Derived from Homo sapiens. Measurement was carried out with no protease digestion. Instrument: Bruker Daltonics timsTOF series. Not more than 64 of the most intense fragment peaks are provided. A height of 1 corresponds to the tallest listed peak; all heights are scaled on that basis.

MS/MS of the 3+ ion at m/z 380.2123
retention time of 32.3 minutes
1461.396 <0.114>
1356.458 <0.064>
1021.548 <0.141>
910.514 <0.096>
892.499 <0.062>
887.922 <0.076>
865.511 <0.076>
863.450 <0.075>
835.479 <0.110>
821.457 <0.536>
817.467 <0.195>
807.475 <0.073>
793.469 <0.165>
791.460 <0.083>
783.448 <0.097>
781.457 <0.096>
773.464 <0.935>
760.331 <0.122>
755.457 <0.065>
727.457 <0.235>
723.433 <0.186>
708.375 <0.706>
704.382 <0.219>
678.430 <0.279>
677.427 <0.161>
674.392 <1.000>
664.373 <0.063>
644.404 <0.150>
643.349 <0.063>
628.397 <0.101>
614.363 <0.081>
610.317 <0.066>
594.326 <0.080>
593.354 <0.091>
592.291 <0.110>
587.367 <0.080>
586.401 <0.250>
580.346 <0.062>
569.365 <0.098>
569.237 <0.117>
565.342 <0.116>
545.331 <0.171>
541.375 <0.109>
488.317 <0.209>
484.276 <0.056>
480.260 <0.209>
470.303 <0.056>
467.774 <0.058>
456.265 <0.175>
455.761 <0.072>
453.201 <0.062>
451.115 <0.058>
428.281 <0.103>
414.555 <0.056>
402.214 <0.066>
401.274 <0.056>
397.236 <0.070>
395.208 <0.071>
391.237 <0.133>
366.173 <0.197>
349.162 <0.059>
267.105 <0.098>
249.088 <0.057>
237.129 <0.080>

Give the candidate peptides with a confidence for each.
VEHVSRLLW
Confidence: secure
Could also be: none

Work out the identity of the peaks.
[(237.129, "internal-HV"), (267.105, "internal-EH"), (366.173, "b3"), (453.201, "internal-EHVS"), (455.761, "y7^2"), (467.774, "b8^2"), (470.303, "internal-SRLL"), (480.260, "internal-HVSR"), (587.367, "y4"), (674.392, "y5"), (708.375, "b6"), (755.457, "y6-H2O"), (773.464, "y6"), (793.469, "a7"), (821.457, "b7"), (892.499, "y7-H2O"), (910.514, "y7"), (1021.548, "y8-H2O")]

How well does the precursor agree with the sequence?
The calculated m/z equals 380.2171; accordingly, the error equals -12.6 ppm.

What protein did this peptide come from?
Rho GTPase-activating protein 4 (ARHGAP4, P98171), residues 614 to 622.